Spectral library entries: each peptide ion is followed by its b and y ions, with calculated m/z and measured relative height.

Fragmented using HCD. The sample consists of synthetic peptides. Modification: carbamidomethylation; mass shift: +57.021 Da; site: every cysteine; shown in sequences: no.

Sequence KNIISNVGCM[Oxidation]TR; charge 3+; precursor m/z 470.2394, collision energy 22
175.1190	15	y1
212.1047	7	y3²⁺
235.1603	18	b4²⁺
243.1452	8	b2
276.1666	47	y2
278.6763	9	b5²⁺
292.1200	62	y4²⁺
320.6307	156	y5²⁺
335.6978	32	b6²⁺
356.2292	47	b3
370.1649	93	y6²⁺
385.2320	57	b7²⁺
413.7427	31	b8²⁺
423.2020	111	y3
427.1864	13	y7²⁺
469.3133	123	b4
470.7024	109	y8²⁺
493.7580	5	b9²⁺
527.2444	8	y9²⁺
556.3453	48	b5
583.2327	262	y4
583.7864	3	y10²⁺
640.2542	999	y5
670.3882	657	b6
739.3226	60	y6
769.4567	62	b7
826.4781	20	b8
853.3655	9	y7
940.3975	5	y8

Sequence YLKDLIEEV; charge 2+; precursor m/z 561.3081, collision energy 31
118.0863	999	y1
247.1288	124	y2
277.1547	160	b2
520.2766	332	b4
633.3607	625	b5
746.4447	508	b6
845.4615	476	y7
875.4873	519	b7
1004.5299	172	b8

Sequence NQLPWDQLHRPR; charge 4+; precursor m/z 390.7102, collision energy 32
175.1190	973	y1
243.1088	264	b2
272.1717	228	y2
283.1695	160	y4²⁺
339.7115	162	y5²⁺
356.1928	167	b3
402.2160	335	y9³⁺
403.7408	566	y6²⁺
428.2728	51	y3
453.2456	290	b4
461.2543	999	y7²⁺
554.2939	927	y8²⁺
565.3317	58	y4
602.8203	249	y9²⁺
723.3917	37	y11²⁺

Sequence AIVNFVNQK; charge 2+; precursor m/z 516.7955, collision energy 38
147.1128	108	y1
185.1284	999	b2
275.1714	246	y2
284.1969	63	b3
318.1792	8	y5²⁺
389.2143	954	y3
398.2398	19	b4
488.2827	415	y4
545.3082	18	b5
635.3511	359	y5
749.3940	389	y6
848.4625	239	y7
961.5466	5	y8

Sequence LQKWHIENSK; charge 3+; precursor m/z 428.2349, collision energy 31
147.1128	655	y1
234.1448	174	y2
242.1499	370	b2
348.1878	280	y3
364.1903	316	y6²⁺
457.2299	450	y7²⁺
477.2303	545	y4
521.2775	999	y8²⁺
585.3067	334	y9²⁺
590.3144	795	y5
693.3831	146	b5
727.3734	757	y6
913.4526	562	y7

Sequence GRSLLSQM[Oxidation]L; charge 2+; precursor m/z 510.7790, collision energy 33
132.1019	77	y1
214.1299	42	b2
264.1686	47	b5²⁺
279.1373	407	y2
301.1619	40	b3
307.6847	65	b6²⁺
371.7140	64	b7²⁺
407.1959	17	y3
414.2459	180	b4
445.2317	114	b8²⁺
494.2279	26	y4
527.3300	676	b5
607.3120	6	y5
614.3621	325	b6
742.4206	999	b7
889.4560	151	b8